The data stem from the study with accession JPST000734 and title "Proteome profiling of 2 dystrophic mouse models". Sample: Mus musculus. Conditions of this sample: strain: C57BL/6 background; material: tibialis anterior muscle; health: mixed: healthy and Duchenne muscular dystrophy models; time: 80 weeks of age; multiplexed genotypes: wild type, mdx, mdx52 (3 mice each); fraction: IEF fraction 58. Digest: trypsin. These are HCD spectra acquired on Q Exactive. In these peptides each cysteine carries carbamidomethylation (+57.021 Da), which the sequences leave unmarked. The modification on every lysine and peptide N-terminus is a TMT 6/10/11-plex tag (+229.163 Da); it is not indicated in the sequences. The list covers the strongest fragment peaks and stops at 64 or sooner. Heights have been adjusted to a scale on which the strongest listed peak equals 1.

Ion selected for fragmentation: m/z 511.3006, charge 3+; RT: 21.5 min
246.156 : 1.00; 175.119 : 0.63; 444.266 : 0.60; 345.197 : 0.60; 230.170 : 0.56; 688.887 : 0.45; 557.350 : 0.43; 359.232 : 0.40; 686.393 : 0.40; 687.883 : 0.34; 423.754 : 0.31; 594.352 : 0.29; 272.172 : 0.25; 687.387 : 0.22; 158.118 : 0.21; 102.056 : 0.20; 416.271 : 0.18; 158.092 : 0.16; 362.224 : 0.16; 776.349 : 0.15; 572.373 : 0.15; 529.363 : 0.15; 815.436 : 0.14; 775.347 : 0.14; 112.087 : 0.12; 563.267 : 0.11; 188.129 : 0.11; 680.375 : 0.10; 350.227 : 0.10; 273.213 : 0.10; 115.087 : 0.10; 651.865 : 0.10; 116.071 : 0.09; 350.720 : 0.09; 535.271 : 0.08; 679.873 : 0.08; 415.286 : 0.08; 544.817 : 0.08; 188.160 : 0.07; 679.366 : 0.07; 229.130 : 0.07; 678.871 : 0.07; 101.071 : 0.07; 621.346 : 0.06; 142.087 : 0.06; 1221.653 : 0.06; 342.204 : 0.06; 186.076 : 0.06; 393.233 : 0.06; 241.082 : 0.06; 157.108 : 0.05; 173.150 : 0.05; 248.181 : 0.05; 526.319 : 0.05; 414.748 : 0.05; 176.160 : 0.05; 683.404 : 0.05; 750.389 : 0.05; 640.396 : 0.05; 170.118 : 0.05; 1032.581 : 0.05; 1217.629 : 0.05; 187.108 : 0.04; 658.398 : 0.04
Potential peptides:
- DVIEEQGKR [0.99]
Calculated mass: 1530.8772 Da; Precursor mass error: +1.8 ppm; Matched intensity: 52%; Bond coverage: 6 of 8; Protein match: Ryanodine receptor 1 (Ryr1, E9PZQ0); Protein positions: 3944-3952; Taxon: Mus musculus; Observed mass: 1530.880 Da; Order not fixed by the main ion series: Q6-K8
Peak annotations:
246.156 : 1.00 (none); 175.119 : 0.63 (y1); 444.266 : 0.60 (b2); 345.197 : 0.60 (b1); 230.170 : 0.56 (cleaved tag); 688.887 : 0.45 (none); 557.350 : 0.43 (b3); 359.232 : 0.40 (y4^2); 686.393 : 0.40 (b4); 687.883 : 0.34 (none); 423.754 : 0.31 (y5^2); 594.352 : 0.29 (y8^2); 272.172 : 0.25 (none); 687.387 : 0.22 (none); 158.118 : 0.21 (none); 102.056 : 0.20 (Imm-E); 416.271 : 0.18 (a2); 158.092 : 0.16 (y1-17); 362.224 : 0.16 (none); 776.349 : 0.15 (none); 572.373 : 0.15 (y3-17); 529.363 : 0.15 (none); 815.436 : 0.14 (b5); 775.347 : 0.14 (none); 112.087 : 0.12 (Imm-R-17); 563.267 : 0.11 (none); 188.129 : 0.11 (none); 680.375 : 0.10 (none); 350.227 : 0.10 (none); 273.213 : 0.10 (none); 115.087 : 0.10 (none); 651.865 : 0.10 (none); 116.071 : 0.09 (none); 350.720 : 0.09 (y4-17^2); 535.271 : 0.08 (none); 679.873 : 0.08 (none); 415.286 : 0.08 (int. GK); 544.817 : 0.08 (y7^2); 188.160 : 0.07 (none); 679.366 : 0.07 (none); 229.130 : 0.07 (none); 678.871 : 0.07 (none); 101.071 : 0.07 (Imm-Q); 621.346 : 0.06 (none); 142.087 : 0.06 (none); 1221.653 : 0.06 (none); 342.204 : 0.06 (int. VIE); 186.076 : 0.06 (none); 393.233 : 0.06 (none); 241.082 : 0.06 (none); 157.108 : 0.05 (y1-18); 173.150 : 0.05 (none); 248.181 : 0.05 (none); 526.319 : 0.05 (none); 414.748 : 0.05 (y5-18^2); 176.160 : 0.05 (none); 683.404 : 0.05 (none); 750.389 : 0.05 (none); 640.396 : 0.05 (none); 170.118 : 0.05 (none); 1032.581 : 0.05 (none); 1217.629 : 0.05 (none); 187.108 : 0.04 (none); 658.398 : 0.04 (a4)